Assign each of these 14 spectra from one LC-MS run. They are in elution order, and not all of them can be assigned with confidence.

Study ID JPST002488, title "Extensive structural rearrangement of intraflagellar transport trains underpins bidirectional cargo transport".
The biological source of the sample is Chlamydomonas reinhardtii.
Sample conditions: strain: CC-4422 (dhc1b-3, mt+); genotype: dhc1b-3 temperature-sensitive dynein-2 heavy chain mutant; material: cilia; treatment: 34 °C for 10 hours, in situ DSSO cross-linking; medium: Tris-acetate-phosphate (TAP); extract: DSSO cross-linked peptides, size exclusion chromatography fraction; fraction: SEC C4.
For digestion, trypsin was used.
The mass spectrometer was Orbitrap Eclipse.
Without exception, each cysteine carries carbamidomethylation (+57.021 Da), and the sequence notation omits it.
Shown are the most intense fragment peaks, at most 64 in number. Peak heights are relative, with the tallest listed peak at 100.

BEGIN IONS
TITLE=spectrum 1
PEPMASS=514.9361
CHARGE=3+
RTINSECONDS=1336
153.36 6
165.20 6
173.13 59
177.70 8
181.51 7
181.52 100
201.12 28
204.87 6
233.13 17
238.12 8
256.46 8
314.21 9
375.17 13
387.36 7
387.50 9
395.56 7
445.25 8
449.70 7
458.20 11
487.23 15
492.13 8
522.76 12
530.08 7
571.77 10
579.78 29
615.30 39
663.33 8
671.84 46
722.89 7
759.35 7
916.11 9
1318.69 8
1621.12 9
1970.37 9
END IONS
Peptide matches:
- SLLANGM[Oxidation]EAHAATLK - 90%
Identified fragments: 522.76 y10++, 579.78 y11++, 615.30 y12++, 671.84 y13++, 201.12 b2, 314.21 b3, 663.33 y13-NH3++, 173.13 a2

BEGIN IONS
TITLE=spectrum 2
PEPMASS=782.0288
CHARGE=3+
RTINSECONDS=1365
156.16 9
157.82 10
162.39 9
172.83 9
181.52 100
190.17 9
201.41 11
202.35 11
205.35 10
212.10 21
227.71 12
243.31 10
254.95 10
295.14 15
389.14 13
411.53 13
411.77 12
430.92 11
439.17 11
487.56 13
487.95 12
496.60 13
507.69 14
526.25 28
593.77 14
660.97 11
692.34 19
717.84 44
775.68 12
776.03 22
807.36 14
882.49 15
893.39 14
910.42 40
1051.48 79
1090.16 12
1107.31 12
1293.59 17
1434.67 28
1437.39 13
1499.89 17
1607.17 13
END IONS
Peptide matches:
- QAHGGPAYQPNTAPFDGTSHYK - 60%
- something unlisted - 40%
Identified fragments: 692.34 y6, 807.36 y7, 1051.48 y9, 526.25 y9++, 1434.67 y13, 717.84 y13++, 910.42 b9, 1293.59 b13, 893.39 b9-NH3, 776.03 precursor-H2O+++, 212.10 int(GGP)

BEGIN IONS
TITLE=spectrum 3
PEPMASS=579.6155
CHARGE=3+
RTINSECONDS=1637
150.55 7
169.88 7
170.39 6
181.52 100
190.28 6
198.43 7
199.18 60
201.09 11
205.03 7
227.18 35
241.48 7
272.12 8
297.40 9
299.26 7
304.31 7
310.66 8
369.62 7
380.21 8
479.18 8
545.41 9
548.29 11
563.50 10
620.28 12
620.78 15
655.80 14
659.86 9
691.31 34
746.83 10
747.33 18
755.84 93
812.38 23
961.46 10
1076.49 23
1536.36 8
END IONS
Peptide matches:
- LLEAAYDGEDEEVRK - 99%
Identified fragments: 961.46 y8, 1076.49 y9, 620.28 y10++, 655.80 y11++, 691.31 y12++, 755.84 y13++, 812.38 y14++, 227.18 b2, 746.83 y13-H2O++, 199.18 a2, 201.09 int(EA), 272.12 int(EAA), 620.78 y10++ isotope

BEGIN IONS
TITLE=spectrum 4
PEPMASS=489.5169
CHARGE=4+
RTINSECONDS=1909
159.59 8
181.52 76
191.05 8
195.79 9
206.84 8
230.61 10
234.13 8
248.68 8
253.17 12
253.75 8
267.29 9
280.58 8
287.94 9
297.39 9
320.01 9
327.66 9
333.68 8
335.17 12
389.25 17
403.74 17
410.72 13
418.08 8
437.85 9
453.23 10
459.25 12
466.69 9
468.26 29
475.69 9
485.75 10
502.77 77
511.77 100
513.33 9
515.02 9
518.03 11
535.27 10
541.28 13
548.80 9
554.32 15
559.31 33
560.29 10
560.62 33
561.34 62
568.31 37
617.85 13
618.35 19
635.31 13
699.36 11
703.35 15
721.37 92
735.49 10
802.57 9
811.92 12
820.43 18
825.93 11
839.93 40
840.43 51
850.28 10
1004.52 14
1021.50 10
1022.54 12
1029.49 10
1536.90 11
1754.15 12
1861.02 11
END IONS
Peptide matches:
- LRHVGVGSESLVCATLTR - 90%
Identified fragments: 389.25 y3, 561.34 y5, 721.37 y6, 820.43 y7, 410.72 y7++, 403.74 b8++, 468.26 b9++, 1022.54 b10, 511.77 b10++, 568.31 b11++, 617.85 b12++, 703.35 y6-H2O, 253.17 b2-NH3, 459.25 b9-H2O++, 1004.52 b10-H2O, 502.77 b10-H2O++, 559.31 b11-H2O++, 618.35 b12++ isotope

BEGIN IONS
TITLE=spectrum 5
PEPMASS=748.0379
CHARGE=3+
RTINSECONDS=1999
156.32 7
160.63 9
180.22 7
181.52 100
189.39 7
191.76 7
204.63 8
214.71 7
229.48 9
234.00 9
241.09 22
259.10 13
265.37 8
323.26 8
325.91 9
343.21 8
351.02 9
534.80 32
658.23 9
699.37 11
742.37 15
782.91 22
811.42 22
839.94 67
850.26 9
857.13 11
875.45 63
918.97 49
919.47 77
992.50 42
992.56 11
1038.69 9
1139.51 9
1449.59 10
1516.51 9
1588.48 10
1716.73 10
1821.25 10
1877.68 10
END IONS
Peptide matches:
- NGSFSAGGPAAAADVRPYSPPPR - 90%
Identified fragments: 534.80 y9++, 782.91 y15++, 811.42 y16++, 839.94 y17++, 875.45 y18++, 918.97 y19++, 992.50 y20++, 259.10 b3, 241.09 b3-H2O, 919.47 y19++ isotope

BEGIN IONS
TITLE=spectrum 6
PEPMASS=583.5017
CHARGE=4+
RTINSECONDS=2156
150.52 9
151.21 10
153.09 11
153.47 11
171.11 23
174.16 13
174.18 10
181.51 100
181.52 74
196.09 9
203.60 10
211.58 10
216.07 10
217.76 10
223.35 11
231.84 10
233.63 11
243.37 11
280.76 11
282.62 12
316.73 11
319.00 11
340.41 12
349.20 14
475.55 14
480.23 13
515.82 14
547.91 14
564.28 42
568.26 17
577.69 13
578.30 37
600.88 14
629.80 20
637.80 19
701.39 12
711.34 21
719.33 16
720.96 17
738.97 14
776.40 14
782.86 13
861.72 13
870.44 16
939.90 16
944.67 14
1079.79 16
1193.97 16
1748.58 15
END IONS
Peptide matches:
- VADM[Oxidation]M[Oxidation]ESNYMAWHTKEEAR - 35%
- VADMM[Oxidation]ESNYM[Oxidation]AWHTKEEAR - 30%
- VADM[Oxidation]MESNYM[Oxidation]AWHTKEEAR - 25%
Identified fragments, assuming the first: 870.44 y7, 564.28 y9++, 629.80 y10++, 711.34 y11++, 720.96 y17+++, 171.11 b2

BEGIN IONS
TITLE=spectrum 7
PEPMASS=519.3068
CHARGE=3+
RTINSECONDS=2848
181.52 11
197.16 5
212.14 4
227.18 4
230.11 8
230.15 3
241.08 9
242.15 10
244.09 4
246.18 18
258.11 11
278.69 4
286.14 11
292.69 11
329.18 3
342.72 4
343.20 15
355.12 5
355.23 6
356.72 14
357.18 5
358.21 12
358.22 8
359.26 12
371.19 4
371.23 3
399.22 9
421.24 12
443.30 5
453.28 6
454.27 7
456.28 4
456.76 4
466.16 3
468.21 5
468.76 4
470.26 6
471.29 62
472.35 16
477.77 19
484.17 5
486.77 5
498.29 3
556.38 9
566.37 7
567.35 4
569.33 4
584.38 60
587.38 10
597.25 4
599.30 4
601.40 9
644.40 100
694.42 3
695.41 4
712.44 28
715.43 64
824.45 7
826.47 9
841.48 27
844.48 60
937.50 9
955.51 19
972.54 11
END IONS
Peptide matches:
- KTQLLQEAGDLLVK - 99%
Identified fragments: 246.18 y2, 359.26 y3, 472.35 y4, 587.38 y5, 644.40 y6, 715.43 y7, 358.22 y7++, 844.48 y8, 972.54 y9, 486.77 y9++, 230.15 b2, 358.21 b3, 471.29 b4, 584.38 b5, 292.69 b5++, 712.44 b6, 356.72 b6++, 841.48 b7, 421.24 b7++, 456.76 b8++, 826.47 y8-H2O, 955.51 y9-NH3, 477.77 y9-H2O++, 212.14 b2-H2O, 453.28 b4-H2O, 454.27 b4-NH3, 566.37 b5-H2O, 567.35 b5-NH3, 694.42 b6-H2O, 695.41 b6-NH3, 824.45 b7-NH3, 443.30 a4, 556.38 a5, 227.18 int(LL), 230.11 int(TQ), 242.15 int(QL), 244.09 int(AGD), 258.11 int(QE), 286.14 int(GDL), 343.20 int(TQL), 355.23 int(QLL), 357.18 int(AGDL), 371.19 int(LQE), 399.22 int(GDLL), 456.28 int(TQLL)

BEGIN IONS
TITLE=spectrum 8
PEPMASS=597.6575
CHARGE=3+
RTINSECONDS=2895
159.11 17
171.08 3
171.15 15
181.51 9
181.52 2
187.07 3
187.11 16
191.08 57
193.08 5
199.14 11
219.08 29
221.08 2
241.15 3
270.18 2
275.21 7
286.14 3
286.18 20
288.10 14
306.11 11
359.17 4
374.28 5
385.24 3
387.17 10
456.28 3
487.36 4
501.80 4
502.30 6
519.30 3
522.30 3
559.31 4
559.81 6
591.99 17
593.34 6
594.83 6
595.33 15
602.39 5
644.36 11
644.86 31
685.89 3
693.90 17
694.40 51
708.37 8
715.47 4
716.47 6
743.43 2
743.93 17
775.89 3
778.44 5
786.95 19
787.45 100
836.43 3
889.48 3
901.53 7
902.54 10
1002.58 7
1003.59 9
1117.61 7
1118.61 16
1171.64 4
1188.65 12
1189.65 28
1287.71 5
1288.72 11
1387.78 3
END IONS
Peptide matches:
- SMSVVVADTGELDLVKK - 99%
Identified fragments: 275.21 y2, 374.28 y3, 487.36 y4, 602.39 y5, 715.47 y6, 901.53 y8, 1002.58 y9, 501.80 y9++, 1117.61 y10, 559.31 y10++, 1188.65 y11, 594.83 y11++, 1287.71 y12, 644.36 y12++, 693.90 y13++, 743.43 y14++, 786.95 y15++, 219.08 b2, 306.11 b3, 288.10 b3-H2O, 387.17 b4-H2O, 191.08 a2, 270.18 int(VVA), 286.14 int(VAD), 286.18 int(SVV), 385.24 int(SVVV), 456.28 int(DLVK), 559.81 y10++ isotope, 1003.59 y9 isotope

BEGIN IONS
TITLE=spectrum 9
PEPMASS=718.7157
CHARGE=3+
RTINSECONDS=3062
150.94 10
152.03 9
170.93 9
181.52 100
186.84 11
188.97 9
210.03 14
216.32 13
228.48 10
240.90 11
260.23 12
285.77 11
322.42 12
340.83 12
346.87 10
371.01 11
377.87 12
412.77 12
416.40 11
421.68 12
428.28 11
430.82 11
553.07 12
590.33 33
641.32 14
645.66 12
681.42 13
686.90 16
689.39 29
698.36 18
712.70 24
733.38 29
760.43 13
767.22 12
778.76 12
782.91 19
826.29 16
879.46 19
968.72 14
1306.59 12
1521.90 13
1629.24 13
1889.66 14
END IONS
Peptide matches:
- KASMLHGAIEQDLAVALSSGR - 60%
- something unlisted - 40%
Identified fragments: 590.33 y6, 689.39 y7, 760.43 y8, 641.32 b12++, 733.38 b14++, 782.91 b15++

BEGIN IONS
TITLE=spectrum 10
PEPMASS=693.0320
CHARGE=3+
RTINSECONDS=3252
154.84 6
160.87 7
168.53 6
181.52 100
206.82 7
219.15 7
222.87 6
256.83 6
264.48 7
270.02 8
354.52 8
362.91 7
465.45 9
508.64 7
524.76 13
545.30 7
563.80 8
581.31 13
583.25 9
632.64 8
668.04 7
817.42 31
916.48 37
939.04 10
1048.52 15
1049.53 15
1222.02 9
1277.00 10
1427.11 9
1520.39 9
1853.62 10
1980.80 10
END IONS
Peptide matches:
- YRPQFINEIVGNTEAVAR - 60%
- something unlisted - 40%
Identified fragments: 545.30 y5, 817.42 y8, 916.48 y9, 1048.52 b8, 524.76 b8++, 581.31 b9++, 1049.53 b8 isotope

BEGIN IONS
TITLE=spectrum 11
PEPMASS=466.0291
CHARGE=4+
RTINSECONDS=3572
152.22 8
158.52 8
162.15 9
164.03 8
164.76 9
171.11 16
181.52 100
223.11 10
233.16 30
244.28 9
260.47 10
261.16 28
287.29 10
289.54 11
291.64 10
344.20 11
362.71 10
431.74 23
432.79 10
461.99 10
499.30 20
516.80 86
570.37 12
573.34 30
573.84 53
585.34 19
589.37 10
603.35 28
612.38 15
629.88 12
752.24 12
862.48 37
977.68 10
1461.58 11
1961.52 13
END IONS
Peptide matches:
- IFIQTLIGLSYLHSKK - 90%
Identified fragments: 499.30 y4, 612.38 y5, 862.48 y7, 431.74 y7++, 516.80 y9++, 573.34 y10++, 629.88 y11++, 261.16 b2, 603.35 b5, 585.34 b5-H2O, 233.16 a2, 171.11 int(IG)

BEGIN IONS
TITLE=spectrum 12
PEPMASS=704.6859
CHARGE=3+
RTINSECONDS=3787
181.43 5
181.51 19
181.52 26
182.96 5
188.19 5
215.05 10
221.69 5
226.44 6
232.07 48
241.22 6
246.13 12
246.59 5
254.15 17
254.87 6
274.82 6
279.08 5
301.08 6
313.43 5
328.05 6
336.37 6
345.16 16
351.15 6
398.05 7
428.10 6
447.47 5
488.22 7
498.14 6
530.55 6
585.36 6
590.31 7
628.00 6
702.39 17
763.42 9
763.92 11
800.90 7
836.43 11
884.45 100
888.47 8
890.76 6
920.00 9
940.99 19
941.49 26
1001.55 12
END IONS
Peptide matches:
- ACLPAFDAHQLWGSAAQLR - 90%
Identified fragments: 702.39 y7, 888.47 y8, 1001.55 y9, 884.45 y16++, 940.99 y17++, 232.07 b2, 345.16 b3, 941.49 y17++ isotope

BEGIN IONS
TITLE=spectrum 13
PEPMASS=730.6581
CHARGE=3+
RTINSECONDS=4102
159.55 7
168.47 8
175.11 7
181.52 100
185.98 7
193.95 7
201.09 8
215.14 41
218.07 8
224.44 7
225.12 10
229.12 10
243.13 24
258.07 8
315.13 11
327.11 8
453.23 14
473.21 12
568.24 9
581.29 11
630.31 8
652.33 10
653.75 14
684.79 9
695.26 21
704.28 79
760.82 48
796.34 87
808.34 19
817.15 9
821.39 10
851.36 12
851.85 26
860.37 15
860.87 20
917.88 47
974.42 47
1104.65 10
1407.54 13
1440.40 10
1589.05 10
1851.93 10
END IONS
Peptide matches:
- ELLDQAITDMDHLEACCR - 99%
Identified fragments: 695.26 y5, 808.34 y6, 473.21 y7++, 653.75 y10++, 1407.54 y11, 704.28 y11++, 760.82 y12++, 796.34 y13++, 860.37 y14++, 917.88 y15++, 974.42 y16++, 243.13 b2, 851.36 y14-H2O++, 851.85 y14-NH3++, 225.12 b2-H2O, 453.23 b4-H2O, 581.29 b5-H2O, 652.33 b6-H2O, 215.14 a2, 201.09 int(EA), 229.12 int(LD), 315.13 int(DQA), 860.87 y14++ isotope

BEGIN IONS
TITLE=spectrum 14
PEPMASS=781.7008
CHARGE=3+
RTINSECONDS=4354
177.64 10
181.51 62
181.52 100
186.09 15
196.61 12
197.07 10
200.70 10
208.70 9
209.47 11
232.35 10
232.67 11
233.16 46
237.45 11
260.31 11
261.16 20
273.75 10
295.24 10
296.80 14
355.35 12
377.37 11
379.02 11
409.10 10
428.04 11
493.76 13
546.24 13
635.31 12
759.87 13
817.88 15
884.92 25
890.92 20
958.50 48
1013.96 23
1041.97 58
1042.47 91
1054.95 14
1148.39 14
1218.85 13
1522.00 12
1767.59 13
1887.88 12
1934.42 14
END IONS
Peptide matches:
- FIGNMFDDEMGKPGTFFYVK - 60%
- something unlisted - 40%
Identified fragments: 958.50 y8, 759.87 y13++, 890.92 y15++, 1041.97 y18++, 261.16 b2, 196.61 y3-NH3++, 546.24 b5-NH3, 233.16 a2, 1042.47 y18++ isotope